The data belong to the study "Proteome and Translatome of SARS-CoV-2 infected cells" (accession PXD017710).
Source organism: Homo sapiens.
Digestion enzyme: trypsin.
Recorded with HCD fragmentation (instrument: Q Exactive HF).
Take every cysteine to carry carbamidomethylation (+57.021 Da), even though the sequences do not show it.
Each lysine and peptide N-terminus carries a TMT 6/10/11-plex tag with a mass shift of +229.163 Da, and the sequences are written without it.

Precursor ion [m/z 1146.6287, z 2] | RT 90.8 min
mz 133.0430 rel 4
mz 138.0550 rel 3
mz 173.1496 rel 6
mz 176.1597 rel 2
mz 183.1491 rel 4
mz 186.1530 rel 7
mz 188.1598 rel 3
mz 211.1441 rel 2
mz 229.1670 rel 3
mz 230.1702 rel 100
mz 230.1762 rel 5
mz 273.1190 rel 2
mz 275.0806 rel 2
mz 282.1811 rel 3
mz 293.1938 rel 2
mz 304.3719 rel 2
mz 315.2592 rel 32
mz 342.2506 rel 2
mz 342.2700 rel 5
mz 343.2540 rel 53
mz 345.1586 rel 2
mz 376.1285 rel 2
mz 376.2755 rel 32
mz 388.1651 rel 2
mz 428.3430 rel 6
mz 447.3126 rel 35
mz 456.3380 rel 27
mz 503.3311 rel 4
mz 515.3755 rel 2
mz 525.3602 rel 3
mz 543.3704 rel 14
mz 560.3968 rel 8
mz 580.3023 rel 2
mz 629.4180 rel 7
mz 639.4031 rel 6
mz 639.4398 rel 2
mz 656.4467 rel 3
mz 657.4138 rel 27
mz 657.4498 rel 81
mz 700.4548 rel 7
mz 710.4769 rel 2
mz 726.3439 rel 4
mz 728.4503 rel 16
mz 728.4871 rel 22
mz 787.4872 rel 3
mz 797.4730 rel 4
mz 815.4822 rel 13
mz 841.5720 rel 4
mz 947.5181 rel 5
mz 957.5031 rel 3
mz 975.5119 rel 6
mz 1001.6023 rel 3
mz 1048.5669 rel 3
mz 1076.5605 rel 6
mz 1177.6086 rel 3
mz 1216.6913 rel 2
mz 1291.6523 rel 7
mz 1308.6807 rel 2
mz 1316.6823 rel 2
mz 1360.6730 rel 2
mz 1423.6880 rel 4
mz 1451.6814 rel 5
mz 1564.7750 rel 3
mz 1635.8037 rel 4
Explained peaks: y1 (376.2755), y2 (447.3126), y3 (560.3968), y4 (657.4498), y5 (728.4871), y6 (841.5720), y7 (1001.6023), y9 (1216.6913), b1 (343.2540), b2 (456.3380), b3 (543.3704), b4 (657.4138), b5 (728.4503), b6 (815.4822), b7 (975.5119), b8 (1076.5605), b9 (1177.6086), b10 (1291.6523), b11 (1451.6814), b12 (1564.7750), b13 (1635.8037), y4-H2O (639.4398), b3-H2O (525.3602), b4-H2O (639.4031), b6-H2O (797.4730), b7-H2O (957.5031), a1 (315.2592), a2 (428.3430), a3 (515.3755), a4 (629.4180), a5 (700.4548), a6 (787.4872), a7 (947.5181), a8 (1048.5669), a11 (1423.6880), int(PL-CO) (183.1491), int(PL) (211.1441), int(SNA) (273.1190), int(NC) (275.0806), int(LAP) (282.1811), int(CLA) (345.1586), int(TNC) (376.1285), int(NCL) (388.1651), imm. C(cam) (133.0430), whole tag (230.1702)
Top hit: IISNASCTTNCLAPLAK
Certainty: very high
PTMs: only the fixed ones; Chemical formula: C92[13C]8H172N24[15N]2O30S2; Monoisotopic mass: 2291.2383 Da; Mass error: +2.0 ppm; Matched intensity: 90%; Species: Homo sapiens; Measured neutral mass: 2291.243 Da